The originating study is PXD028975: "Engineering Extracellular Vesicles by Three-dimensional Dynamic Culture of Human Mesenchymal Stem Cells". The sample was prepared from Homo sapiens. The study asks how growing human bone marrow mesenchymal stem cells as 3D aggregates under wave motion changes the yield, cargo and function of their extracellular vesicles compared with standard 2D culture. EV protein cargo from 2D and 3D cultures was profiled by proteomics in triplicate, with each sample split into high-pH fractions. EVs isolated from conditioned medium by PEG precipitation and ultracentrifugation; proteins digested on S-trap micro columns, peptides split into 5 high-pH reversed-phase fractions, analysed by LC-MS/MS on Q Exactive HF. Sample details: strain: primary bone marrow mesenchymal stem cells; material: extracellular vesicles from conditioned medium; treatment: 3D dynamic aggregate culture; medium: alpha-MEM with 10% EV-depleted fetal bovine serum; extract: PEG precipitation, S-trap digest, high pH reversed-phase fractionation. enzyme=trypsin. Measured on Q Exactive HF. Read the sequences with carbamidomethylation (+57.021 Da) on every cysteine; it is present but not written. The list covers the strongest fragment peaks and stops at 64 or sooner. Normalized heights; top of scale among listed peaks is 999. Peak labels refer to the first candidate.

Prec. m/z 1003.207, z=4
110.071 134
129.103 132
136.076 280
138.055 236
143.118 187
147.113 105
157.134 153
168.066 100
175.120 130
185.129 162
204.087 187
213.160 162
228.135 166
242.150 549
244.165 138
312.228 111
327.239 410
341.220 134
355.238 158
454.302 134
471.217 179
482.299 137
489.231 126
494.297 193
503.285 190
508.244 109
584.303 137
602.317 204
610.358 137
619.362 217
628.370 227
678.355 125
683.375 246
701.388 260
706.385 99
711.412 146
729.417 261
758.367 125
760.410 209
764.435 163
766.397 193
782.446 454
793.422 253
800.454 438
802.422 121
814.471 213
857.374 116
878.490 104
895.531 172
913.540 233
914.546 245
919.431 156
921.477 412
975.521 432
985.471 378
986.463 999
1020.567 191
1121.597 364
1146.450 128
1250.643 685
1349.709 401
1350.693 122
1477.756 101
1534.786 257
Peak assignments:
mz,ion
147.113,y1
508.244,y4
678.355,y6
975.521,y9
185.129,b2
242.150,b3
355.238,b4
454.302,b5
129.103,y1-H2O
157.134,a2
327.239,a4
110.071,Imm-H
136.076,Imm-Y
Hits:
1. LAGIVQPNDGQCHVGSDNHYSASTTM[Oxidation]DYPSLGLMTEK - low, 60%
Neutral mass: 4008.799 Da